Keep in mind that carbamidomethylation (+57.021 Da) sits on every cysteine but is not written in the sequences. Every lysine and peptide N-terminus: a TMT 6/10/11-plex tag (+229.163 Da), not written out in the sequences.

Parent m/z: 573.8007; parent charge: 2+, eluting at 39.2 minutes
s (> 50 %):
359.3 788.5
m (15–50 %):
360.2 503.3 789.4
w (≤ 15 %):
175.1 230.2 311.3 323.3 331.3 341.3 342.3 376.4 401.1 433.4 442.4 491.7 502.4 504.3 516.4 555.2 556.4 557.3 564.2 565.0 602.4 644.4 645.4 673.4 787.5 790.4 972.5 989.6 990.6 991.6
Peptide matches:
- ENSEVSPR (0.35)
Observed mass: 1145.587 Da
What each peak is:
y7 788.5
y3 or b1 359.3
y7 13C 789.4
prec-H2O 2+ 565.0
y3-H2O 341.3
y1 175.1
b7 972.5

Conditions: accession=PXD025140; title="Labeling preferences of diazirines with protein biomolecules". The specimen is from Homo sapiens. Conditions of this sample: strain: SK-N-SH; material: cells; extract: streptavidin enrichment of probe-labelled proteins, tryptic peptides; fraction: fraction 1. The sample was digested using trypsin. Fragmentation was carried out by CID, with Orbitrap Fusion as the instrument. Low-resolution MS/MS; allow 0.5 m/z on fragment masses.